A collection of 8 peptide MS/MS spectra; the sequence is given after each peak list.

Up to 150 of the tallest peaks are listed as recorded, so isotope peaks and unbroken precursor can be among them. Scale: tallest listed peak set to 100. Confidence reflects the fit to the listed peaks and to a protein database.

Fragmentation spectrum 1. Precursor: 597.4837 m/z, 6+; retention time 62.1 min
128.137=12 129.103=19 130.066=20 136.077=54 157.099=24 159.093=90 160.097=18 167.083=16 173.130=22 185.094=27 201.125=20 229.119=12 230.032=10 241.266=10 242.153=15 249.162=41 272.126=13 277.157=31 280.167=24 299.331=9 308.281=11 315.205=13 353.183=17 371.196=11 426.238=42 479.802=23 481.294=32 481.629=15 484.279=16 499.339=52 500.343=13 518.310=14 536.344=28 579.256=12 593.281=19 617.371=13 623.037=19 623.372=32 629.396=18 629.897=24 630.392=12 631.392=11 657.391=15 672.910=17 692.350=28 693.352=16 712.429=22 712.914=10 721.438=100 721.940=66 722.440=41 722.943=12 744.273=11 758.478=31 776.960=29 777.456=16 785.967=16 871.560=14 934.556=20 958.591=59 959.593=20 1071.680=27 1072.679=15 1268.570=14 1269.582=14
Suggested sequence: IYMANVENTSYWLQPSLQPSSVISIMKPVRK
Chance of being right: 0.90
Error: -1.2 ppm; Backbone bonds with an ion: 12 of 30
Fragment matches:
499.339 y_4
758.478 y_6
871.560 y_7
958.591 y_8
479.802 y_8++
1071.680 y_9
536.344 y_9++
629.396 y_11++
672.910 y_12++
721.438 y_13++
481.294 y_13+++
623.037 y_17+++
277.157 b_2
593.281 b_5
692.350 b_6
129.103 y_1-H2O
712.429 y_13-H2O++
776.960 y_14-NH3++
1268.570 b_11-H2O
249.162 a_2
157.099 int(PS-CO)
167.083 int(PS-H2O)
173.130 int(SL-CO)
185.094 int(PS)
201.125 int(SL)
229.119 int(VE)
242.153 int(LQ)
272.126 int(PSS)
371.196 int(PSSV)
426.238 int(LQPS)
484.279 int(PSSVI)
136.077 Y immonium
159.093 W immonium
160.097 W immonium iso1
481.629 y_13+++ iso1
500.343 y_4 iso1
623.372 y_17+++ iso1
629.897 y_11++ iso1
693.352 b_6 iso1
721.940 y_13++ iso1
722.440 y_13++ iso2
722.943 y_13++ iso3
777.456 y_14-NH3++ iso1
959.593 y_8 iso1
1072.679 y_9 iso1
1269.582 b_11-H2O iso1

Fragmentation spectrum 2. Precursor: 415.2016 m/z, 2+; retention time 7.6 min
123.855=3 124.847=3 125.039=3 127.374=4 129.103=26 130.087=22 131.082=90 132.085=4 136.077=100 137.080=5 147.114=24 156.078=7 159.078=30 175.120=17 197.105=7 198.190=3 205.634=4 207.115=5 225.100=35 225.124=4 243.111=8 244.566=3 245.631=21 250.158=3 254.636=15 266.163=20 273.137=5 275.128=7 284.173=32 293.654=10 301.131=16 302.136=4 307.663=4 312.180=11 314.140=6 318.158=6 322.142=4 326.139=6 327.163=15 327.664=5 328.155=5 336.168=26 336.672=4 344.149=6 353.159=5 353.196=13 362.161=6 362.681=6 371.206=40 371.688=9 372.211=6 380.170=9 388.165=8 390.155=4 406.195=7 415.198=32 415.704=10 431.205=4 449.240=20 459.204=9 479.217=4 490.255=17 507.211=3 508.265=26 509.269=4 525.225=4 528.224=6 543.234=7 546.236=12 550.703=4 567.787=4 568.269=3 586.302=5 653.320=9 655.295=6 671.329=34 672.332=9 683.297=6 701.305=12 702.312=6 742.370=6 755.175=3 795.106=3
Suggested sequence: SAYHSHK
Chance of being right: 0.99
Error: +1.0 ppm; Backbone bonds with an ion: 6 of 6
Fragment matches:
147.114 y_1
284.173 y_2
371.206 y_3
508.265 y_4
254.636 y_4++
671.329 y_5
336.168 y_5++
742.370 y_6
371.688 y_6++
159.078 b_2
322.142 b_3
459.204 b_4
546.236 b_5
683.297 b_6
129.103 y_1-H2O
130.087 y_1-NH3
266.163 y_2-H2O
353.196 y_3-H2O
490.255 y_4-H2O
245.631 y_4-H2O++
653.320 y_5-H2O
327.163 y_5-H2O++
362.681 y_6-H2O++
528.224 b_5-H2O
131.082 a_2
431.205 a_4
655.295 a_6
406.195 parent-H2O++
197.105 int(HS-CO)
225.100 int(HS)
273.137 int(YH-CO)
301.131 int(YH)
344.149 int(HSH-H2O)
362.161 int(HSH)
388.165 int(YHS)
525.225 int(YHSH)
136.077 Y immonium
132.085 a_2 iso1
137.080 Y immonium iso1
302.136 int(YH) iso1
327.664 y_5-H2O++ iso1
336.672 y_5++ iso1
372.211 y_3 iso1
509.269 y_4 iso1
672.332 y_5 iso1

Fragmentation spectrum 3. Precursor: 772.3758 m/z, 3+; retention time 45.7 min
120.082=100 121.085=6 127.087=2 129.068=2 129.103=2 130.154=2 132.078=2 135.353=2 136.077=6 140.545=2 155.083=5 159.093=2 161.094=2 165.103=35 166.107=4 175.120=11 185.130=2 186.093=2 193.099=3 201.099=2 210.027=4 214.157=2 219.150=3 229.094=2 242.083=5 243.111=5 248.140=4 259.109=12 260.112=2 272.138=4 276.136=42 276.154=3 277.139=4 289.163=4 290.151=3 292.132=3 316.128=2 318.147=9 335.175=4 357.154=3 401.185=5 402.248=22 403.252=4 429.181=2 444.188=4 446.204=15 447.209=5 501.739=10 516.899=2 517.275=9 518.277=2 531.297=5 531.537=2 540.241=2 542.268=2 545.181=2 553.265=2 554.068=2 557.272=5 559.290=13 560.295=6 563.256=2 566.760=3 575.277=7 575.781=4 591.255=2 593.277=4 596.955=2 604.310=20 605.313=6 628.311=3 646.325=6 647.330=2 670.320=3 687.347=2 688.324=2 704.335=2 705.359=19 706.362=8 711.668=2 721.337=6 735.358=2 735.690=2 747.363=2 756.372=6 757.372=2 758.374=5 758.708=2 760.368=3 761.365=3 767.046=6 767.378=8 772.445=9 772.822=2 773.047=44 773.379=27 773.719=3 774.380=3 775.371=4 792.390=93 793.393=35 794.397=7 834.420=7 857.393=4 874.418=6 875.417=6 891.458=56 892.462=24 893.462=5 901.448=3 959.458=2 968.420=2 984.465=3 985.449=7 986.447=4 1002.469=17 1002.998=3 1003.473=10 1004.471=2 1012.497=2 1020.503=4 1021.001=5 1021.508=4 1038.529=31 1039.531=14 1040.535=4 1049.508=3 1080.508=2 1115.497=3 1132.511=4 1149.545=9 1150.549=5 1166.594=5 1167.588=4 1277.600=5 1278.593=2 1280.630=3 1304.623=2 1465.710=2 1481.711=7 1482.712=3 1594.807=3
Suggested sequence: FQPGYQLSNNQFVSTSDINR
Chance of being right: 0.99
Error: +3.3 ppm; Backbone bonds with an ion: 15 of 19
Fragment matches:
175.120 y_1
289.163 y_2
402.248 y_3
517.275 y_4
604.310 y_5
705.359 y_6
792.390 y_7
891.458 y_8
1038.529 y_9
1166.594 y_10
1280.630 y_11
1481.711 y_13
1594.807 y_14
1020.503 y_18++
276.136 b_2
593.277 b_5
721.337 b_6
834.420 b_7
1149.545 b_10
1277.600 b_11
272.138 y_2-NH3
687.347 y_6-H2O
688.324 y_6-NH3
775.371 y_7-NH3
575.277 y_10-NH3++
259.109 b_2-NH3
1132.511 b_10-NH3
248.140 a_2
127.087 int(PG-CO)
155.083 int(PG)
201.099 int(NN-CO)
229.094 int(NN)
243.111 int(NQ)
292.132 int(YQ)
316.128 int(SNN)
318.147 int(PGY)
357.154 int(NNQ)
444.188 int(SNNQ)
446.204 int(QPGY)
559.290 int(PGYQL)
646.325 int(PGYQLS)
120.082 F immonium
136.077 Y immonium
121.085 F immonium iso1
260.112 b_2-NH3 iso1
277.139 b_2 iso1
403.252 y_3 iso1
447.209 int(QPGY) iso1
518.277 y_4 iso1
560.295 int(PGYQL) iso1
575.781 y_10-NH3++ iso1
605.313 y_5 iso1
647.330 int(PGYQLS) iso1
706.362 y_6 iso1
793.393 y_7 iso1
794.397 y_7 iso2
892.462 y_8 iso1
893.462 y_8 iso2
1021.001 y_18++ iso1
1021.508 y_18++ iso2
1039.531 y_9 iso1
1040.535 y_9 iso2
1150.549 b_10 iso1
1167.588 y_10 iso1
1278.593 b_11 iso1
1482.712 y_13 iso1

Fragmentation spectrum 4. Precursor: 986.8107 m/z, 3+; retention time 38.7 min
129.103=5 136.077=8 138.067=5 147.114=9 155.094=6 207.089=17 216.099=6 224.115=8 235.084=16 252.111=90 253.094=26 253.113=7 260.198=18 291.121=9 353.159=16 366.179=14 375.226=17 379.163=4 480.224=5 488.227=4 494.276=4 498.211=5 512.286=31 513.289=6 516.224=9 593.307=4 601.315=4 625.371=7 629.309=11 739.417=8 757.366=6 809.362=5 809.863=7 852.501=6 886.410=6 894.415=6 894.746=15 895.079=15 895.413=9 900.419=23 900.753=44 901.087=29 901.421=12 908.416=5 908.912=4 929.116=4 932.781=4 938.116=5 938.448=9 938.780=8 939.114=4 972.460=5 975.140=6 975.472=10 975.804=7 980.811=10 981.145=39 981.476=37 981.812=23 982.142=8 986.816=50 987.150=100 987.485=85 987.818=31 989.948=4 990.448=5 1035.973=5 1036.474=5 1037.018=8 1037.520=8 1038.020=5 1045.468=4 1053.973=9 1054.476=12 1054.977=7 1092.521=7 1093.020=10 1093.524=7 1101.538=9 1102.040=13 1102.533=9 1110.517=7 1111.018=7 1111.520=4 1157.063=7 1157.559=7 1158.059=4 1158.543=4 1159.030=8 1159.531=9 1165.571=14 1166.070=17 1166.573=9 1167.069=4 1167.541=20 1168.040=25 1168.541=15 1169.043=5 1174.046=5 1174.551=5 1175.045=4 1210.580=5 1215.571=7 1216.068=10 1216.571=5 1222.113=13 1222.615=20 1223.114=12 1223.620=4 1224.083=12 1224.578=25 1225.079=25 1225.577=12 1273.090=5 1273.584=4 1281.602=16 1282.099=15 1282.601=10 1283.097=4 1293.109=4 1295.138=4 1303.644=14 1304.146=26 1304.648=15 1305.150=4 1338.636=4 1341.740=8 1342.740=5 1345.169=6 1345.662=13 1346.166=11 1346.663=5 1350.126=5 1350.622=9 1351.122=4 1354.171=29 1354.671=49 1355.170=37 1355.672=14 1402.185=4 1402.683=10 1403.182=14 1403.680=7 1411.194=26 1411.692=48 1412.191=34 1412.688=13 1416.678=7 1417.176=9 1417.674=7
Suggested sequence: HNTYLQEC(cam)TGQREPTYQLNIHDIK
Chance of being right: 0.99
Error: +0.4 ppm; Backbone bonds with an ion: 17 of 23
Fragment matches:
147.114 y_1
260.198 y_2
375.226 y_3
512.286 y_4
625.371 y_5
739.417 y_6
852.501 y_7
1037.018 y_17++
1101.538 y_18++
1165.571 y_19++
1222.113 y_20++
1303.644 y_21++
1354.171 y_22++
1411.194 y_23++
252.111 b_2
353.159 b_3
516.224 b_4
629.309 b_5
757.366 b_6
886.410 b_7
809.362 b_13++
908.416 b_15++
989.948 b_16++
1053.973 b_17++
1110.517 b_18++
1167.541 b_19++
1224.083 b_20++
1350.126 b_22++
129.103 y_1-H2O
494.276 y_4-H2O
1093.020 y_18-NH3++
1157.063 y_19-NH3++
1295.138 y_21-NH3++
1345.169 y_22-H2O++
1345.662 y_22-NH3++
1402.185 y_23-H2O++
1402.683 y_23-NH3++
235.084 b_2-NH3
498.211 b_4-H2O
1045.468 b_17-NH3++
1158.543 b_19-H2O++
1159.030 b_19-NH3++
1215.571 b_20-NH3++
224.115 a_2
488.227 a_4
601.315 a_5
980.811 parent-H2O+++
981.145 parent-NH3+++
986.816 parent+++
216.099 int(NT)
253.094 int(HD)
366.179 int(IHD)
379.163 int(NTY)
480.224 int(NIHD)
136.077 Y immonium
253.113 b_2 iso1
513.289 y_4 iso1
809.863 b_13++ iso1
908.912 b_15++ iso1
981.476 parent-NH3+++ iso1
981.812 parent-NH3+++ iso2
982.142 parent-NH3+++ iso3
987.150 parent+++ iso1
987.485 parent+++ iso2
987.818 parent+++ iso3
990.448 b_16++ iso1
1037.520 y_17++ iso1
1038.020 y_17++ iso2
1054.476 b_17++ iso1
1054.977 b_17++ iso2
1093.524 y_18-NH3++ iso1
1102.040 y_18++ iso1
1102.533 y_18++ iso2
1111.018 b_18++ iso1
1111.520 b_18++ iso2
1157.559 y_19-NH3++ iso1
1158.059 y_19-NH3++ iso2
1159.531 b_19-NH3++ iso1
1166.070 y_19++ iso1
1166.573 y_19++ iso2
1167.069 y_19++ iso3
1168.040 b_19++ iso1
1168.541 b_19++ iso2
1169.043 b_19++ iso3
1216.068 b_20-NH3++ iso1
1216.571 b_20-NH3++ iso2
1222.615 y_20++ iso1
1223.114 y_20++ iso2
1223.620 y_20++ iso3
1224.578 b_20++ iso1
1225.079 b_20++ iso2
1225.577 b_20++ iso3
1304.146 y_21++ iso1
1304.648 y_21++ iso2
1305.150 y_21++ iso3
1346.166 y_22-NH3++ iso1
1346.663 y_22-NH3++ iso2
1350.622 b_22++ iso1
1351.122 b_22++ iso2
1354.671 y_22++ iso1
1355.170 y_22++ iso2
1355.672 y_22++ iso3
1403.182 y_23-NH3++ iso1
1403.680 y_23-NH3++ iso2
1411.692 y_23++ iso1
1412.191 y_23++ iso2
1412.688 y_23++ iso3

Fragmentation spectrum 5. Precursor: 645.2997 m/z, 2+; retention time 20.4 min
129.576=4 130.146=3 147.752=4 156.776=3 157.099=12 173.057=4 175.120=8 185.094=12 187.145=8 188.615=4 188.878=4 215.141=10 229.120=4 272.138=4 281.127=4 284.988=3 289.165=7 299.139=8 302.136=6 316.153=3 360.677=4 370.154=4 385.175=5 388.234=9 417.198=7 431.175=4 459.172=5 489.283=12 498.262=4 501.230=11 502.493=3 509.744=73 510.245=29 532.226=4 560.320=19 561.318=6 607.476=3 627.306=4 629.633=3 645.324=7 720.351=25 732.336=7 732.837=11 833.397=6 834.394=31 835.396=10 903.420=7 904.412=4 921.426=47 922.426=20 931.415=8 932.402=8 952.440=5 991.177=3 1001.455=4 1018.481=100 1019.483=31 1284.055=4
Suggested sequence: GDVPSNC(cam)ATVNR
Chance of being right: 0.99
Error: +1.4 ppm; Backbone bonds with an ion: 10 of 11
Fragment matches:
175.120 y_1
289.165 y_2
388.234 y_3
489.283 y_4
560.320 y_5
720.351 y_6
360.677 y_6++
834.394 y_7
921.426 y_8
1018.481 y_9
509.744 y_9++
173.057 b_2
272.138 y_2-NH3
903.420 y_8-H2O
501.230 y_9-NH3++
157.099 int(PS-CO)
185.094 int(PS)
281.127 int(PSN-H2O)
299.139 int(PSN)
459.172 int(PSNC(cam))
510.245 y_9++ iso1
561.318 y_5 iso1
835.396 y_7 iso1
922.426 y_8 iso1
1019.483 y_9 iso1

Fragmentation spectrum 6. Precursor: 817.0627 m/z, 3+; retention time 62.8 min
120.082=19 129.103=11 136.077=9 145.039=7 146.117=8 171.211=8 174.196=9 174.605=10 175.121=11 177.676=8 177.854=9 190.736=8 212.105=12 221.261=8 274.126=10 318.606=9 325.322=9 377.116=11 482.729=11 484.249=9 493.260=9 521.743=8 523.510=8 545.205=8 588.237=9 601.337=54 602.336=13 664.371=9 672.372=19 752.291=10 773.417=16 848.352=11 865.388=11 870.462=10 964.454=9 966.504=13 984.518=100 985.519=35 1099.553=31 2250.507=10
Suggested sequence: FEVDNM(ox)IVC(cam)LIDPNTAPLSER
Chance of being right: 0.90
Error: -0.1 ppm; Backbone bonds with an ion: 9 of 20
Fragment matches:
175.121 y_1
601.337 y_5
672.372 y_6
773.417 y_7
984.518 y_9
1099.553 y_10
752.291 b_6
865.388 b_7
964.454 b_8
966.504 y_9-H2O
484.249 y_9-NH3++
588.237 b_5-NH3
848.352 b_7-NH3
212.105 int(PN)
274.126 int(C(cam)L)
377.116 int(DNM(ox))
120.082 F immonium
602.336 y_5 iso1
985.519 y_9 iso1

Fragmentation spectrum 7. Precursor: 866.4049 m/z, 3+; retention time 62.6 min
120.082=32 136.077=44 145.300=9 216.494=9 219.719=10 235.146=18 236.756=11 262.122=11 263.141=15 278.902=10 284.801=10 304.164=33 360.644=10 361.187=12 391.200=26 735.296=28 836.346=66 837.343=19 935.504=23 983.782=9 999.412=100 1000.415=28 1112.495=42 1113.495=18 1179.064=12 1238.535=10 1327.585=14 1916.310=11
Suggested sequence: YVQALFNVFTSSQLYTNDSDER
Chance of being right: 0.90
Error: -5.9 ppm; Backbone bonds with an ion: 9 of 21
Fragment matches:
304.164 y_2
735.296 y_6
836.346 y_7
999.412 y_8
1112.495 y_9
1327.585 y_11
263.141 b_2
391.200 b_3
935.504 b_8
235.146 a_2
262.122 int(FN)
361.187 int(FNV)
120.082 F immonium
136.077 Y immonium
837.343 y_7 iso1
1000.415 y_8 iso1
1113.495 y_9 iso1

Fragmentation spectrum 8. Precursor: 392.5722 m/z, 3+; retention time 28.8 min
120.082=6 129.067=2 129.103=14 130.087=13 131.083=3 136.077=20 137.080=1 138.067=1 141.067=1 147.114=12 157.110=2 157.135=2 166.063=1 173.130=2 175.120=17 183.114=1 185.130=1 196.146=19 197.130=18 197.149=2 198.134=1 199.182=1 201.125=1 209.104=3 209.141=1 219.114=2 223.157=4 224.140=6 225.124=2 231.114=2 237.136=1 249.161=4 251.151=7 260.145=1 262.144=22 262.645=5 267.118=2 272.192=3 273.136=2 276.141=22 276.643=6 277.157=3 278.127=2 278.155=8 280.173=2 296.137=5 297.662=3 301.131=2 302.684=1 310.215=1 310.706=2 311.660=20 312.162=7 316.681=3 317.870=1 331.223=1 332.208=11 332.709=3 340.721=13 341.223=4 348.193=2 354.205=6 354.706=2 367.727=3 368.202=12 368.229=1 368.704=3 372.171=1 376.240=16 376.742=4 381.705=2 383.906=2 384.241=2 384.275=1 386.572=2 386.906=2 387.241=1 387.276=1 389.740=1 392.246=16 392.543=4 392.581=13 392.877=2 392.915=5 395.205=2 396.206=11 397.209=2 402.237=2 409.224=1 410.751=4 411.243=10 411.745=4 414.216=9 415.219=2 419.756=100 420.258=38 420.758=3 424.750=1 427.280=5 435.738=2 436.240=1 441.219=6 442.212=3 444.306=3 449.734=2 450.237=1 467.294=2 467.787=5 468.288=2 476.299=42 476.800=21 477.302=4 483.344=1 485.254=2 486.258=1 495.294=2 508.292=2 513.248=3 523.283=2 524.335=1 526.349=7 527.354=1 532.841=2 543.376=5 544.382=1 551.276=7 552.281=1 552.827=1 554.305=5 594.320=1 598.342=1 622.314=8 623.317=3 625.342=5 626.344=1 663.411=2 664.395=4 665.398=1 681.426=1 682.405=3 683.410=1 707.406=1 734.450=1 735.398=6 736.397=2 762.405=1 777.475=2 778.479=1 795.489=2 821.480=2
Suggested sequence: (pyro)-QLISAHVLRR
Chance of being right: 0.99
Error: +1.1 ppm; Backbone bonds with an ion: 9 of 9
Fragment matches:
175.120 y_1
331.223 y_2
444.306 y_3
543.376 y_4
272.192 y_4++
340.721 y_5++
376.240 y_6++
419.756 y_7++
280.173 y_7+++
476.299 y_8++
317.870 y_8+++
532.841 y_9++
225.124 b_2
157.110 y_1-H2O
427.280 y_3-NH3
526.349 y_4-NH3
663.411 y_5-NH3
332.208 y_5-NH3++
734.450 y_6-NH3
367.727 y_6-NH3++
821.480 y_7-NH3
410.751 y_7-H2O++
411.243 y_7-NH3++
467.294 y_8-H2O++
467.787 y_8-NH3++
197.130 a_2
310.215 a_3
386.572 parent-H2O+++
173.130 int(IS-CO)
183.114 int(IS-H2O)
201.125 int(IS)
209.104 int(AH)
209.141 int(HV-CO)
237.136 int(HV)
278.127 int(SAH-H2O)
296.137 int(SAH)
395.205 int(SAHV)
409.224 int(ISAH)
198.134 a_2 iso1
332.709 y_5-NH3++ iso1
341.223 y_5++ iso1
368.229 y_6-NH3++ iso1
376.742 y_6++ iso1
386.906 parent-H2O+++ iso1
387.241 parent-H2O+++ iso2
411.745 y_7-NH3++ iso1
420.258 y_7++ iso1
420.758 y_7++ iso2
468.288 y_8-NH3++ iso1
476.800 y_8++ iso1
477.302 y_8++ iso2
527.354 y_4-NH3 iso1
544.382 y_4 iso1

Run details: Digestion enzyme: trypsin. Acquisition details: instrument Orbitrap Exploris 480, fragmentation HCD.